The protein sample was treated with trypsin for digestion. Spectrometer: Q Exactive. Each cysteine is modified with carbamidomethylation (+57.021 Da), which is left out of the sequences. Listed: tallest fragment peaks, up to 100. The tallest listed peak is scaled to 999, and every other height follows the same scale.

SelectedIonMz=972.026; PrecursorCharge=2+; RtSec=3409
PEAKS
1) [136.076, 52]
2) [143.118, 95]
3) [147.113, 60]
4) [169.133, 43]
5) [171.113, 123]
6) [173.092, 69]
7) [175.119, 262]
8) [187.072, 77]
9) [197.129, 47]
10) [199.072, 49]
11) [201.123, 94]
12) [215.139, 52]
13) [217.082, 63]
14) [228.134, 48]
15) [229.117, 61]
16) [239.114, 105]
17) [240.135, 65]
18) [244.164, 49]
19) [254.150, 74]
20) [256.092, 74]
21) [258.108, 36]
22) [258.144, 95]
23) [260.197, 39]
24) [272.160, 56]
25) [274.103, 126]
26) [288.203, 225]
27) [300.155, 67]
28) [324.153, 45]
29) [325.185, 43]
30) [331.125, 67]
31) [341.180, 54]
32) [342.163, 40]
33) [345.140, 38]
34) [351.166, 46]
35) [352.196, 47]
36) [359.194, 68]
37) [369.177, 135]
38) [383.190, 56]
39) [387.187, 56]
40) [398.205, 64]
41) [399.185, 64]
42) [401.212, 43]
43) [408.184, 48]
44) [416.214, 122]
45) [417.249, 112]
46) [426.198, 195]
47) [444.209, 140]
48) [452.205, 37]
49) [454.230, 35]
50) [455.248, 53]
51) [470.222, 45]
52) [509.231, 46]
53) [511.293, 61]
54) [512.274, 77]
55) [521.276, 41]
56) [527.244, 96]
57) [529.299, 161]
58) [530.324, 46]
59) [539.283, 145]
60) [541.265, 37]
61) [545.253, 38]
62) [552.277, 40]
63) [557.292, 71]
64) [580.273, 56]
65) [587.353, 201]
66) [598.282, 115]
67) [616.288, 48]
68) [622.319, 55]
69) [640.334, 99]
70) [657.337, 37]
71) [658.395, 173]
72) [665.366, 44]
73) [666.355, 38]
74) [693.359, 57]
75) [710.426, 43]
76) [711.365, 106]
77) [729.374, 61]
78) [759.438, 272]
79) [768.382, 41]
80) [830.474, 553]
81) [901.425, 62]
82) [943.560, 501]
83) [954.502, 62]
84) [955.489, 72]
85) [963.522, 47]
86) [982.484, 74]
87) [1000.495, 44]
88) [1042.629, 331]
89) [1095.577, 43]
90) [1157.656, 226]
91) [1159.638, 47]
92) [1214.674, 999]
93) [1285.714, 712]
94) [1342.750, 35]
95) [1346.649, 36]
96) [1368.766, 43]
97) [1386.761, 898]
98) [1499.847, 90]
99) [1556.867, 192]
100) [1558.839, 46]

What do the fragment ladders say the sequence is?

The uncharged mass of the precursor at m/z 972.026 (2+) is 1942.037 Da.

Reading the y ions from the C-terminus, with water plus a proton (19.018) as the start:
y1 175.119: +156.101 = R
y2 288.203: +113.084 = L/I
y3 417.249: +129.046 = E
y4 530.324: +113.075 = L/I
y5 587.353: +57.029 = G
y6 658.395: +71.042 = A
y7 759.438: +101.043 = T
y8 830.474: +71.036 = A
y9 943.560: +113.086 = L/I
y10 1042.629: +99.069 = V
y11 1157.656: +115.027 = D
y12 1214.674: +57.018 = G
y13 1285.714: +71.040 = A
y14 1386.761: +101.047 = T
y15 1499.847: +113.086 = L/I
y16 1556.867: +57.020 = G
Whole peptide (MH+) minus the last y ion: 386.18 = an unresolved gap

Take a proton (1.007) as the start and read the b series from the N-terminus:
b2 171.113: +170.106 = possibly A + V, or G + L/I
b3 258.144: +87.031 = S
b4 387.187: +129.043 = E
b5 444.209: +57.022 = G
b6 557.292: +113.083 = L/I
b8 729.374: +172.082 = possibly A + T
b10 901.425: +172.051 = possibly D + G
b11 1000.495: +99.070 = V

Combined: (170.106 Da)SEGLTAGDVLATAGLELR. These steps give only the mass of each gap. Leu and Ile weigh the same, so both are written L.

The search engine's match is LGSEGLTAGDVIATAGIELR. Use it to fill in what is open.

170.106 Da is LG, whose residues add up to 170.106.
Total: 1942.037 Da calculated, 1942.037 Da from the precursor.

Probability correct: 0.99
Peak assignments:
143.118 a2
171.113 b2
173.092 internal TA
175.119 y1
187.072 internal EG
197.129 internal LT-H2O
199.072 internal SE-H2O
215.139 internal LT
217.082 internal SE
240.135 b3-H2O
254.150 internal GLT-H2O
256.092 internal GSE-H2O
258.144 b3
272.160 internal GLT
274.103 internal GSE
288.203 y2
300.155 internal EGL
331.125 internal GSEG
345.140 internal TAGD
359.194 a4
369.177 b4-H2O
387.187 b4
416.214 a5
417.249 y3
426.198 b5-H2O
444.209 b5
529.299 a6
530.324 y4
539.283 b6-H2O
557.292 b6
587.353 y5
640.334 b7-H2O
658.395 y6
711.365 b8-H2O
729.374 b8
759.438 y7
768.382 b9-H2O
830.474 y8
901.425 b10
943.560 y9
963.522 prec-NH3^2
982.484 b11-H2O
1000.495 b11
1042.629 y10
1095.577 b12-H2O
1157.656 y11
1214.674 y12
1285.714 y13
1386.761 y14
1499.847 y15
1556.867 y16